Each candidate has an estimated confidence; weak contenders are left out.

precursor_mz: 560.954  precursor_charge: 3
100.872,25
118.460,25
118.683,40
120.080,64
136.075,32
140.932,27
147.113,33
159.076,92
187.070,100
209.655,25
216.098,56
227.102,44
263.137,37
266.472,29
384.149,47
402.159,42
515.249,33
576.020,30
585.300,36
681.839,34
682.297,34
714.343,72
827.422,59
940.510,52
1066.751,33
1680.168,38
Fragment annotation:
120.080 → Imm-F
136.075 → Imm-Y
147.113 → y1+
159.076 → a2+
187.070 → b2+
216.098 → int. SQ
227.102 → int. PE
384.149 → b4-H2O+
402.159 → b4+
515.249 → b5+
585.300 → y4+
714.343 → y5+
827.422 → y6+
940.510 → y7+
Interpretation: DASQIPELLEQFYK, probability 99%
Mods: none
Formula: C77H117N17O25
Calculated mass: 1679.8407 Da
Explained intensity: 67%
Bonds covered: 8 of 13
Source protein: ZZ-type domain-containing protein (AXG93_4683s1100, A0A176VBE9)
Position in protein: 130-143
Taxon: Marchantia polymorpha
Observed mass: 1679.840 Da

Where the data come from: The biological material was derived from Marchantia polymorpha. Sample conditions: run type: fraction series; material: thallus with rhizoids; pooled conditions: Tak-1, Tak-2, Mpfer-1, Mpmri-1; extract: strong cation exchange fractionation; fraction: SCX fraction 5. Enzymatic digestion was performed using trypsin. Spectra were acquired by HCD fragmentation; the instrument was Q Exactive Plus.